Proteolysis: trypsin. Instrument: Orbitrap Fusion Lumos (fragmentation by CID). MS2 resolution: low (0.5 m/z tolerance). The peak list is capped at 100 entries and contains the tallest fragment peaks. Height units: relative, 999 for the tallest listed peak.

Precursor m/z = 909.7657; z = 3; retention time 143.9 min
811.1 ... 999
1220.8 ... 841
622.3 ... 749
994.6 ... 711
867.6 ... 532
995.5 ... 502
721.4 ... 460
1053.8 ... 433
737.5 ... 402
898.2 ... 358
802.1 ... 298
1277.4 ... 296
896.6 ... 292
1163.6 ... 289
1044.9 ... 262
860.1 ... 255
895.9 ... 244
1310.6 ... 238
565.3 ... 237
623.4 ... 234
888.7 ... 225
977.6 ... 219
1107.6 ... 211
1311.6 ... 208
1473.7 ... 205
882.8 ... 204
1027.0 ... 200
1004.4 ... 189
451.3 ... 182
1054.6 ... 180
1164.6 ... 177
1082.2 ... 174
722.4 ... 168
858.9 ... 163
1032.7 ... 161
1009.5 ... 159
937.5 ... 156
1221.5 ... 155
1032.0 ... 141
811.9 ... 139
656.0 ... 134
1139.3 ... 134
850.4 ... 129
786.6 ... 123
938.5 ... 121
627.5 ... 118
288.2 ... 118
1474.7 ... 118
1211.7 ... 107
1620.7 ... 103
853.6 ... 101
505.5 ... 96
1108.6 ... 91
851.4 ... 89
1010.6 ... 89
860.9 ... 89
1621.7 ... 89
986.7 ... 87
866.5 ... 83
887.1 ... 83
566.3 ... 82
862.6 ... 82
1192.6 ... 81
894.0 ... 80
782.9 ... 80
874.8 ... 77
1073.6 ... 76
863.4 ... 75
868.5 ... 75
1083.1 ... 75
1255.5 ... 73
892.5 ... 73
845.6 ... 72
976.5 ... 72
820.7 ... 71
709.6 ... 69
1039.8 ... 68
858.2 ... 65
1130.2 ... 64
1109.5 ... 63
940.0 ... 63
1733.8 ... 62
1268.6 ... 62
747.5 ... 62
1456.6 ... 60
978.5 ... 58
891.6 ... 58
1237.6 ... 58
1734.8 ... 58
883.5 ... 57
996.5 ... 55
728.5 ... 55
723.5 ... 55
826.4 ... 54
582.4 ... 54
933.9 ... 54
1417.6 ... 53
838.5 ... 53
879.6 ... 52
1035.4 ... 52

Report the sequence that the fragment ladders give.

Charge 3+ and m/z 909.7657 put the neutral mass of the precursor at 2726.275 Da.

y series, read from the C-terminus, beginning at water plus a proton (19.018):
y2 288.2: +269.2 = a gap consistent with L/I + R
y3 451.3: +163.1 = Y
y4 565.3: +114.0 = N
y5 622.3: +57.0 = G
y6 721.4: +99.1 = V
y7 850.4: +129.0 = E
y8 937.5: +87.1 = S
y9 994.6: +57.1 = G
y10 1107.6: +113.0 = L/I
y12 1417.6: +310.0 = a gap consistent with F + Y, or M(+15.99) + Y
Final y -> MH+: 1309.7 = an unresolved gap

b series from the N-terminal end, starting value H+ (1.007):
b 747.5: +746.5 = a gap consistent with C(+57.02) + K(+229.16), after taking off the terminal +229.16
b 862.6: +115.1 = D
b 977.6: +115.0 = D
b 1163.6: +186.0 = a gap consistent with W, or A + D, or E + G, or S + V
b 1310.6: +147.0 = F
b 1473.7: +163.1 = Y
b 1620.7: +147.0 = maybe F, or M(+15.99)
b 1733.8: +113.1 = L/I

The steps fix [746.5]DD[186.0]FY[147.0]LGSEVGNY[269.2], where a mass stands for residues that they leave open. L is written for L/I.

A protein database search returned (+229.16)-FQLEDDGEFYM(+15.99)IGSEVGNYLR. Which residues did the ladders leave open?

746.5 = (+229.16)-FQLE (calculated 746.417)
186.0 = GE (calculated 186.064)
147.0 = M(+15.99) (calculated 147.035)
269.2 = LR (calculated 269.185)
Total: 2726.274 Da calculated, 2726.275 Da from the precursor.

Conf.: 0.99
Fragment assignments: y(2) 288.2 | y(3) 451.3 | y(4) 565.3 | y(5) 622.3 | y(6) 721.4 | y(7) 850.4 | y(8) 937.5 | y(9) 994.6 | y(10) 1107.6 | y(12) 1417.6 | y(12)++ 709.6 | y(13)++ 782.9 | y(16)++ 933.9 | b(4) 747.5 | b(5) 862.6 | b(6) 977.6 | b(8) 1163.6 | b(9) 1310.6 | b(9)++ 656.0 | b(10) 1473.7 | b(10)++ 737.5 | b(11) 1620.7 | b(11)++ 811.1 | b(12) 1733.8 | b(12)++ 867.6 | b(13)++ 895.9 | b(15)++ 1004.4 | b(16)++ 1053.8 | b(17)++ 1082.2 | b(18)++ 1139.3 | b(19)++ 1220.8 | b(20)++ 1277.4 | y(9)-H2O 976.5 | y(11)-NH3 1237.6 | y(14)-H2O++ 838.5 | b(10)-NH3 1456.6 | b(10)-H2O++ 728.5 | b(11)-H2O++ 802.1 | b(13)-H2O++ 887.1 | b(18)-H2O++ 1130.2 | b(19)-H2O++ 1211.7 | y(4) iso1 566.3 | y(5) iso1 623.4 | y(6) iso1 722.4 | y(7) iso1 851.4 | b(6) iso1 978.5 | y(9) iso1 995.5 | y(10) iso1 1108.6 | b(8) iso1 1164.6 | b(9) iso1 1311.6 | b(10) iso1 1474.7 | b(11) iso1 1621.7 | b(12) iso1 1734.8